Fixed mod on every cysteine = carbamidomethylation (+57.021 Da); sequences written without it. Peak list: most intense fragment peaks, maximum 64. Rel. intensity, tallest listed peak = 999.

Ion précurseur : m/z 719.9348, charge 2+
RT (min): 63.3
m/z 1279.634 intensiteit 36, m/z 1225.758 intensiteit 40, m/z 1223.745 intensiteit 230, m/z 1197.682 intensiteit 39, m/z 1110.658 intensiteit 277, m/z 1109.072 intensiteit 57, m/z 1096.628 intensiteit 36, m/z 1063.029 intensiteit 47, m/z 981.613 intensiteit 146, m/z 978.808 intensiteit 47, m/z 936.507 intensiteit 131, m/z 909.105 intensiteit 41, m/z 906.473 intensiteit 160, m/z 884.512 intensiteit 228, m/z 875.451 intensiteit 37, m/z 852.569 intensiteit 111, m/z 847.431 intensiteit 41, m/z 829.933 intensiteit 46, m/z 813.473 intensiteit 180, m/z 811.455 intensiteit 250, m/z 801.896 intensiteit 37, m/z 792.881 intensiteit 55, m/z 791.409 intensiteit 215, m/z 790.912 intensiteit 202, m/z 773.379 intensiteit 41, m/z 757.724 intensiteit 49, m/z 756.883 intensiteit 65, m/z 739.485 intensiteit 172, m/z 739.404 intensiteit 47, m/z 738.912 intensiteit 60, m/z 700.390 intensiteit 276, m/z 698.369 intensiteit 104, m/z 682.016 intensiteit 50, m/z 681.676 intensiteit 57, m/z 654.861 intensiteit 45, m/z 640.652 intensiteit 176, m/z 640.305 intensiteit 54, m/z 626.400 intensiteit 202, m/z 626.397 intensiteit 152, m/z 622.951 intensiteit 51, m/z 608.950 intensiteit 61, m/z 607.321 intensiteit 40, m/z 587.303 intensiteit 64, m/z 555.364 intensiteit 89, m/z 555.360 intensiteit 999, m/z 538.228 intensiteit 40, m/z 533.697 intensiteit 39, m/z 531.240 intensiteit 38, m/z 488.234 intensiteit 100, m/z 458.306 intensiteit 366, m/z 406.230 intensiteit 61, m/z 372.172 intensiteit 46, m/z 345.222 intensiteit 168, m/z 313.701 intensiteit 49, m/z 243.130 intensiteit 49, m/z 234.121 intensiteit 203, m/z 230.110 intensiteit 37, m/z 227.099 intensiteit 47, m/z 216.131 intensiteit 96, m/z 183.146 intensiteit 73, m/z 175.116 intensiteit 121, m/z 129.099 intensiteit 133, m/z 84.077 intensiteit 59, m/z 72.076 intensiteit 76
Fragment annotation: {"175.116": "y1+ +R", "345.222": "y3+ +VA", "458.306": "y4+ +I", "555.360": "y5+ +P", "626.397": "y6+ +A", "313.701": "y6++", "739.485": "y7+ +I", "852.569": "y8+ +L", "981.613": "y9+ +E", "1110.658": "y10+ +E", "1223.745": "y11+ +L", "216.131": "b2+ +SK", "587.303": "b5+ +LEE", "700.390": "b6+ +L", "813.473": "b7+ +I", "884.512": "b8+ +A"}
Ranking:
* SKLEELIAPIVAR (99%)
Modifications: none
Formula: C65H115N17O19
Precursor mass error: -0.3 ppm
Intensity explained: 50%
Backbone bonds with an ion: 10 of 12
Taxon: Cuniculiplasma divulgatum
Observed mass: 1437.855 Da
Stretches of unproven order: S1-K2, V11-A12

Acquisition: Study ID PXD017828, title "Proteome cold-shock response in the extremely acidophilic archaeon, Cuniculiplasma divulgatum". Source species: Cuniculiplasma divulgatum. Cells bead-beaten in ammonium bicarbonate with protease inhibitors; RapiGest denaturation, DTT/iodoacetamide, overnight trypsin digestion; glycophosphorylase B standard spiked; nanoACQUITY UPLC with SYNAPT G2-Si label-free quantification. Sample conditions: strain: S5 (JCM 30642T); material: cells; medium: modified DSMZ medium 88. Enzyme used for proteolysis: trypsin.